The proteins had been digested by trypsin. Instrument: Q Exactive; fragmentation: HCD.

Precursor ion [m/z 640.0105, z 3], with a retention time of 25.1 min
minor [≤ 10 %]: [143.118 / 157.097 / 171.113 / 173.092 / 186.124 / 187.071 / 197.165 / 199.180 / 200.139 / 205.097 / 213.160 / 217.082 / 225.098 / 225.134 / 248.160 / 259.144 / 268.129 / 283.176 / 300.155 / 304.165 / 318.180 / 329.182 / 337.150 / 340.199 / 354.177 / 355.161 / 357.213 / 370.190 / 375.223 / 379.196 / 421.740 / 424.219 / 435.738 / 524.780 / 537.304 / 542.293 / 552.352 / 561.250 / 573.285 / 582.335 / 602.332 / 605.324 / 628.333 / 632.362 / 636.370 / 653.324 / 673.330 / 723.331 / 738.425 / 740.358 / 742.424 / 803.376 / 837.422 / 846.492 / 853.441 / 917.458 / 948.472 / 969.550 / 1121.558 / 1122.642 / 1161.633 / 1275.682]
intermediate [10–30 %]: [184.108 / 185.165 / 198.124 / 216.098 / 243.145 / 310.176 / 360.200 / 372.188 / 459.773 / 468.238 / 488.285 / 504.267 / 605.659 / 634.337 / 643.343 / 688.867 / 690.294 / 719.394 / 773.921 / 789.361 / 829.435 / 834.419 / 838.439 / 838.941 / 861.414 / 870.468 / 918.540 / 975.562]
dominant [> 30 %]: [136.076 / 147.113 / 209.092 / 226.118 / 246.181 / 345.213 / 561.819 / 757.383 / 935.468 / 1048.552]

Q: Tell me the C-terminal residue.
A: It is lysine (K).

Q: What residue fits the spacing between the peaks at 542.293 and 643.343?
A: The gap equals 101.050 and corresponds to threonine (T), which has a residue mass of 101.048.

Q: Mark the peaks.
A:
- internal GL-CO, 143.118
- y1, 147.113
- internal GL, 171.113
- internal EG, 187.071
- internal TN, 216.098
- internal TD, 217.082
- b2-H2O, 225.134
- b2-NH3, 226.118
- b2, 243.145
- y2, 246.181
- internal EGL, 300.155
- internal LTN, 329.182
- b3-H2O, 354.177
- b3-NH3, 355.161
- y3-H2O, 357.213
- y6^2+, 360.200
- b7-H2O^2+, 370.190
- b3, 372.188
- y3, 375.223
- b7^2+, 379.196
- b8^2+, 435.738
- y8^2+, 468.238
- y4, 504.267
- y9^2+, 524.780
- b5, 542.293
- y5, 632.362
- parent-NH3^3+, 634.337
- b6, 643.343
- y12^2+, 688.867
- y6, 719.394
- b7-NH3, 740.358
- b7, 757.383
- y14^2+, 773.921
- y15-H2O^2+, 829.435
- y7, 834.419
- y15^2+, 838.439
- y15^2+ iso1, 838.941
- b8-NH3, 853.441
- b8, 870.468
- y8-H2O, 917.458
- y8, 935.468
- y9, 1048.552
- y10, 1161.633
- y11, 1275.682

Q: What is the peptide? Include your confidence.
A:
1. NKEGLTNLLTDSKEEVK | very strong